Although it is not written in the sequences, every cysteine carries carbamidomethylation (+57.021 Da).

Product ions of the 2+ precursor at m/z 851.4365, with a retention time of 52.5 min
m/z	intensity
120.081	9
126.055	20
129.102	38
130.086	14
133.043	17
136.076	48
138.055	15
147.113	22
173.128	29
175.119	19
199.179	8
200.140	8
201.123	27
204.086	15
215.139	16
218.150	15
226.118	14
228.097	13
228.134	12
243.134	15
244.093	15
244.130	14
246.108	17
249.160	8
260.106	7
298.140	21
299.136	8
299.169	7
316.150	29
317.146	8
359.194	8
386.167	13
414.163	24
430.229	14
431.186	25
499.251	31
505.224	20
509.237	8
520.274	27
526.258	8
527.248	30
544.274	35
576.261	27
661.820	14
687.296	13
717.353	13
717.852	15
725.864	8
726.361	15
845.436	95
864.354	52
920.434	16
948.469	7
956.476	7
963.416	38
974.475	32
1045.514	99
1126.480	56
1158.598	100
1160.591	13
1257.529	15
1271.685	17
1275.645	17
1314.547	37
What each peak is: 147.11 (y1+ +K) | 520.27 (y5+) | 845.44 (y8+ +PEV) | 974.48 (y9+ +E) | 1045.51 (y10+ +A) | 1158.60 (y11+ +I) | 1271.69 (y12+ +I) | 246.11 (b3+ +SSA) | 317.15 (b4+ +A) | 431.19 (b5+ +N) | 544.27 (b6+ +I) | 129.10 (y1-H2O+) | 130.09 (y1-NH3+) | 956.48 (y9-H2O+) | 228.10 (b3-H2O+) | 299.14 (b4-H2O+) | 414.16 (b5-NH3+) | 526.26 (b6-H2O+) | 527.25 (b6-NH3+) | 298.14 (int(AEP)) | 299.17 (int(ANI)) | 316.15 (int(EVS))
Candidates, best first: {"SSAANIIAEPEVSQASK": "95%"}
Elemental formula: C71H120N20O28; Monoisotopic mass: 1700.8581 Da; Error: +0.2 ppm; Matched intensity: 46%; Bonds covered: 9 of 16; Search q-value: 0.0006; From protein: Signal recognition particle receptor subunit alpha homolog (GL50803_0014856, A8B5J6); Protein positions: 232-248; Protein's organism: Giardia intestinalis; Order not fixed by the main ion series: S1-A3, P10-V12, S13-S16

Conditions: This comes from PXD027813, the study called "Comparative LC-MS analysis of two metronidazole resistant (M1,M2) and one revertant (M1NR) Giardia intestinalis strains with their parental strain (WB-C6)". The sample was sourced from Giardia lamblia ATCC 50803. Proteomic comparison of two UV-mutagenesis-derived, in vitro selected metronidazole-resistant Giardia intestinalis lines (M1, M2) and a spontaneous sensitive revertant (M1NR) with their parental line WB-C6, to find changes underlying metronidazole resistance. Four replicates per line were grown without metronidazole; M1 was also grown with 20 µM metronidazole. Digested with trypsin. Fragmentation by HCD; spectra measured on Q Exactive Plus.